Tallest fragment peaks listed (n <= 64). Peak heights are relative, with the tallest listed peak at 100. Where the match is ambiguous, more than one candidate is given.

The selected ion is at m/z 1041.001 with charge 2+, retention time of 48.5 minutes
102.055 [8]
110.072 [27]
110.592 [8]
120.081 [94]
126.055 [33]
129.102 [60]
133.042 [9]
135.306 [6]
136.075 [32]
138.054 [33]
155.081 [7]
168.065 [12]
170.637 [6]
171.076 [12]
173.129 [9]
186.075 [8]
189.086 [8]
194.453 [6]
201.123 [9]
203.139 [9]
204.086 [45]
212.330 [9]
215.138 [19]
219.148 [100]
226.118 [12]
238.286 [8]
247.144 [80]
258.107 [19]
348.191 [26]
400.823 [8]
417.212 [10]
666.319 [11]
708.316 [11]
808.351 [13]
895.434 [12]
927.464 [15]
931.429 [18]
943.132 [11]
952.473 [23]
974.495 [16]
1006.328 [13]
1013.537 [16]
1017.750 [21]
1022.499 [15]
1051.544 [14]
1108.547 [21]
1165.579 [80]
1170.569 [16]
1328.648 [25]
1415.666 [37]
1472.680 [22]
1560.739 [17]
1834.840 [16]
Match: FVTSSSGSYGGVRGGSFSGTLA
Est. probability: 0.90
Next best: n/a
Modifications: none; Formula: C90H137N25O32; Theoretical neutral mass: 2079.9861 Da; Explained intensity: 57%; From protein: Keratin, type I cytoskeletal 19 (Krt19, P19001)
Marked peaks:
- 203.139: y2+
- 952.473: y10+
- 1051.544: y11+
- 1108.547: y12+
- 1165.579: y13+
- 1328.648: y14+
- 1415.666: y15+
- 1472.680: y16+
- 1834.840: y20+
- 247.144: b2+
- 348.191: b3+
- 666.319: b7+
- 417.212: b4-H2O+
- 931.429: b20-NH3++
- 219.148: a2+
- 171.076: int(TS-H2O)
- 173.129: int(VT-CO)
- 189.086: int(TS)
- 201.123: int(VT)
- 215.138: int(TL)
- 120.081: immonium F
- 136.075: immonium Y

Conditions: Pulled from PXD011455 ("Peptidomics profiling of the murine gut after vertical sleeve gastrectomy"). The biological source of the sample is Mus musculus. The sample: extract: 80% acetonitrile supernatant, HLB solid phase extraction, reduced and alkylated peptides. The peptides were not produced by a protease digestion step. Instrument of acquisition: Q Exactive.